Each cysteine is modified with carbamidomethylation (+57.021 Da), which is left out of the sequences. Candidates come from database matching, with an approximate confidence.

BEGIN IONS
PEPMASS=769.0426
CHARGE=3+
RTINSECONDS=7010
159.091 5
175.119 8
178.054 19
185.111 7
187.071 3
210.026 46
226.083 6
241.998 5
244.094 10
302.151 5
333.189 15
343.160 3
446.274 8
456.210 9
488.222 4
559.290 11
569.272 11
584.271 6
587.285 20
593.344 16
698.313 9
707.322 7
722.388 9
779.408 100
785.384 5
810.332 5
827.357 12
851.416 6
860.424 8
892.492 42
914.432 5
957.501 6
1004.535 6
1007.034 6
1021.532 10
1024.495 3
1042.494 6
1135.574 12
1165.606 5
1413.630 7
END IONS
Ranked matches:
1. VGEGPFPTEQQNEIGEFLGTR (0.99)
Formula: C101H153N27O35 | Theoretical neutral mass: 2304.1022 Da | Error: +1.6 ppm | Precursor neutral mass: 2304.106 Da | Residues the ladder does not order: V1-G4, P5-F6, P7-T8, G19-T20
Ions assigned:
m/z 175.12: y1
m/z 187.07: GE internal
m/z 226.08: NE-H2O internal
m/z 244.09: NE internal
m/z 302.15: GPF internal
m/z 333.19: y3
m/z 343.16: b4
m/z 446.27: y4
m/z 456.21: PTEQ internal
m/z 559.29: y10-H2O^2+
m/z 569.27: b6-H2O
m/z 584.27: PTEQQ internal
m/z 587.29: b6
m/z 593.34: y5
m/z 698.31: PTEQQN internal
m/z 722.39: y6
m/z 779.41: y7
m/z 785.38: b8
m/z 851.42: y15-NH3^2+
m/z 892.49: y8
m/z 914.43: b9
m/z 1021.53: y9
m/z 1042.49: b10
m/z 1135.57: y10
m/z 1413.63: b13

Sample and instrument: Proteins were proteolysed with trypsin. Source instrument: Q Exactive.